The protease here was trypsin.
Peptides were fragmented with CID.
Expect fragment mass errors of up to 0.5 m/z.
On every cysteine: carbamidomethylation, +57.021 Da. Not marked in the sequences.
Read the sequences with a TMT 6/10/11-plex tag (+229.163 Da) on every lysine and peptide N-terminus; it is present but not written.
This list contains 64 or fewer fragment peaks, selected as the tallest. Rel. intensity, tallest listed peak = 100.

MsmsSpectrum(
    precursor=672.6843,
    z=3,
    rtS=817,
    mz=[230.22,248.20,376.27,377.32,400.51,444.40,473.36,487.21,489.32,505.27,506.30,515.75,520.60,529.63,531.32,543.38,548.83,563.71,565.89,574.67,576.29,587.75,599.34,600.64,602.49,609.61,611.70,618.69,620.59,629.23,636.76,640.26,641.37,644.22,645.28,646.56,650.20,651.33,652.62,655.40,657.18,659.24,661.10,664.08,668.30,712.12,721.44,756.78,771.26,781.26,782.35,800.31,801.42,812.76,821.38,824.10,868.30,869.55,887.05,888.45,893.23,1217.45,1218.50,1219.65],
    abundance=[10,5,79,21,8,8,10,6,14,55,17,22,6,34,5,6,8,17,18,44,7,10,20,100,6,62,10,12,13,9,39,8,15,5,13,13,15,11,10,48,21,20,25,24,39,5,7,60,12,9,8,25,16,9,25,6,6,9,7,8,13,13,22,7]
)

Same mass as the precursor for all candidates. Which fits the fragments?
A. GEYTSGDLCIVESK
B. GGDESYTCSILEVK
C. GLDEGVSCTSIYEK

GLDEGVSCTSIYEK, choice C.

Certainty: 99%
Peak assignments:
376.27  y1
377.32  y1 iso1
444.40  b7²⁺
505.27  y2
506.30  y2 iso1
574.67  b9²⁺
644.22  b4
668.30  y3
756.78  b12²⁺
821.38  b13²⁺